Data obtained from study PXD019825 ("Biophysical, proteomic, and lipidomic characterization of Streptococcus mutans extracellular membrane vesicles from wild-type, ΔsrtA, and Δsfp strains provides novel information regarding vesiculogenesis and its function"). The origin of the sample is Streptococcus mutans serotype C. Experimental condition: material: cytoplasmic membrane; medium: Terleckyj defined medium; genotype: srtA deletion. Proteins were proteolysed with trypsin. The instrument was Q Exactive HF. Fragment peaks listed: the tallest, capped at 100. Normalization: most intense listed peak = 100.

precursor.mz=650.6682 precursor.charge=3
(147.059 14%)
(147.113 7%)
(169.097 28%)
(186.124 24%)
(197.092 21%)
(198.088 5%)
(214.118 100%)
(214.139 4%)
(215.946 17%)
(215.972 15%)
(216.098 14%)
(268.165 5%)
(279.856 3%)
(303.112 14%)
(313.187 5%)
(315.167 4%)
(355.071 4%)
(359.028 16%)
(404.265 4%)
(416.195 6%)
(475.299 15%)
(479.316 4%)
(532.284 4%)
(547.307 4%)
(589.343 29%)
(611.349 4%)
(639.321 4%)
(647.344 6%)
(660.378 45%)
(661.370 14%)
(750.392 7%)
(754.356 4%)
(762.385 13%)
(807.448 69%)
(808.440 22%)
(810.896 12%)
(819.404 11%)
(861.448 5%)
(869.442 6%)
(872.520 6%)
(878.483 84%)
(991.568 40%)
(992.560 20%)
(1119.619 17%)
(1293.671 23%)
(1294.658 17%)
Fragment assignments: [(147.113, "y1+"), (186.124, "a2+"), (197.092, "b2-NH3+"), (198.088, "internal-NT-H2O"), (214.118, "b2+"), (216.098, "internal-NT"), (303.112, "internal-C[Propionamide]Q"), (313.187, "b3+"), (315.167, "internal-VNT"), (404.265, "y3+"), (416.195, "internal-C[Propionamide]QI"), (475.299, "y4+"), (589.343, "y5+"), (647.344, "y11++"), (660.378, "y6+"), (762.385, "y13++"), (807.448, "y7+"), (810.896, "y14-NH3++"), (819.404, "y14++"), (878.483, "y8+"), (991.568, "y9+"), (1119.619, "y10+"), (1293.671, "y11+")]
Potential peptides:
1. VNVNTEC[Propionamide]QIAFANATRK - 90%
Monoisotopic mass: 1948.9789 Da
Mass error: +2.0 ppm
Share of listed intensity explained: 72%
Cleavages seen: 13 of 16
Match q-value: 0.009
Protein: Fructose-bisphosphate aldolase (fba, Q9ZES7)
Measured neutral mass: 1948.983 Da
Order not fixed by the main ion series: V1-N2, T5-E6, T15-R16